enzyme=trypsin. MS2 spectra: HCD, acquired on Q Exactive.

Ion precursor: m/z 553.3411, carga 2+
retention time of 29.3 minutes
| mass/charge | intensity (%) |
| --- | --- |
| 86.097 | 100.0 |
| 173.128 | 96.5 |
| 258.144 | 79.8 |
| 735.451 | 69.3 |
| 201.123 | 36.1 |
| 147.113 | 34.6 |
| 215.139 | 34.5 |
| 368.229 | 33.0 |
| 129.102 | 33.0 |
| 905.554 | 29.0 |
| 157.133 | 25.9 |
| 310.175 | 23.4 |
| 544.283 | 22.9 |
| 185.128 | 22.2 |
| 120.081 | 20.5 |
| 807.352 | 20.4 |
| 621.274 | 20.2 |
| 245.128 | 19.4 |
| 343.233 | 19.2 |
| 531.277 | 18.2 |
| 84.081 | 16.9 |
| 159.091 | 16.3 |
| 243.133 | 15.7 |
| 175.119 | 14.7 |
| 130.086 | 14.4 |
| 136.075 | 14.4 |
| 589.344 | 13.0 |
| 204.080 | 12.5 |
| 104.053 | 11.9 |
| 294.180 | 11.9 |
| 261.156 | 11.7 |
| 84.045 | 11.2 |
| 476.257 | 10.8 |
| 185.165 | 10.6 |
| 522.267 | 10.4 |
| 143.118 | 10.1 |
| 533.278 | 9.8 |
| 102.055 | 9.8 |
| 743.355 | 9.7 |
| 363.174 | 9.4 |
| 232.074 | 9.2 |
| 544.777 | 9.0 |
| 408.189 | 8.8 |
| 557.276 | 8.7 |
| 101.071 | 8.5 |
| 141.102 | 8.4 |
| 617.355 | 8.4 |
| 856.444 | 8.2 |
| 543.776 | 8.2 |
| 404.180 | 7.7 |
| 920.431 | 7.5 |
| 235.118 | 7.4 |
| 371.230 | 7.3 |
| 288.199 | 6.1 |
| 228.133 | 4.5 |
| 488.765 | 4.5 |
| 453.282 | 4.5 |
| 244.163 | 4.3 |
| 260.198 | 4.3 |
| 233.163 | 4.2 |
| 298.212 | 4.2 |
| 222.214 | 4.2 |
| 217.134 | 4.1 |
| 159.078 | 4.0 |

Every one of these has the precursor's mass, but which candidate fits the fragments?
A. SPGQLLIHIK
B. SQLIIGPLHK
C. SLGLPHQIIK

Best fit: C

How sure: confident, 99%
Ions assigned:
  84.045 immonium Q-NH3
  84.081 immonium K-NH3
  86.097 immonium L/I
  101.071 immonium Q
  129.102 y1-H2O
  130.086 y1-NH3
  147.113 y1
  173.128 a2
  201.123 b2
  235.118 PH internal
  258.144 b3
  260.198 y2
  343.233 a4
  363.174 PHQ internal
  368.229 y6²⁺
  371.230 b4
  453.282 y8²⁺
  589.344 PHQII internal
  735.451 y6
  905.554 y8